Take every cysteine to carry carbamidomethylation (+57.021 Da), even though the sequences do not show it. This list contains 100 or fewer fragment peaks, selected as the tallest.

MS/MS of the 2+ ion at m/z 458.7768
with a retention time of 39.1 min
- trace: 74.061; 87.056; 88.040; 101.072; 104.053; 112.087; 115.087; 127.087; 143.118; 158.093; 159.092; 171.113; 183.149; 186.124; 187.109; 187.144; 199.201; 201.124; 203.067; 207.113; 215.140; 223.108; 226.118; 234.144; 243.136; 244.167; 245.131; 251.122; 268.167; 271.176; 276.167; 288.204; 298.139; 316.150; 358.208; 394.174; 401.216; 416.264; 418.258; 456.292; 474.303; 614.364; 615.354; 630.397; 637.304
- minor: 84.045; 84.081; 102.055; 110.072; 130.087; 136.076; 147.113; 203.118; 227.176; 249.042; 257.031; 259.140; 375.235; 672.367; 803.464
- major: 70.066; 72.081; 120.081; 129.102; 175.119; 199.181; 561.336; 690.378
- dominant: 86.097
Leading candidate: LIESVVTR
Confidence: high, 99%
Formula: C40H73N11O13; Mass error: +0.1 ppm; Matched intensity: 66%; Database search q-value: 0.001; Protein's organism: Dreissena polymorpha; Residues the ladder does not order: none
Matched peaks:
72.081 → imm V
74.061 → imm T
84.045 → imm E-18
86.097 → imm L/I
102.055 → imm E
112.087 → imm R-17
158.093 → y1-17
175.119 → y1
187.109 → internal-SV
199.181 → a2
201.124 → internal-VT
215.140 → internal-IE-28
227.176 → b2
243.136 → internal-IE
259.140 → y2-17
276.167 → y2
298.139 → internal-ESV-18
316.150 → internal-ESV
358.208 → y3-17
375.235 → y3
456.292 → y4-18
474.303 → y4
561.336 → y5
672.367 → y6-18
690.378 → y6
803.464 → y7

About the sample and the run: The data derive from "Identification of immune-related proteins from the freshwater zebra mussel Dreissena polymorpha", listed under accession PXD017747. The specimen is from Dreissena polymorpha. Proteins were subjected to digestion with trypsin. Source instrument: Q Exactive HF.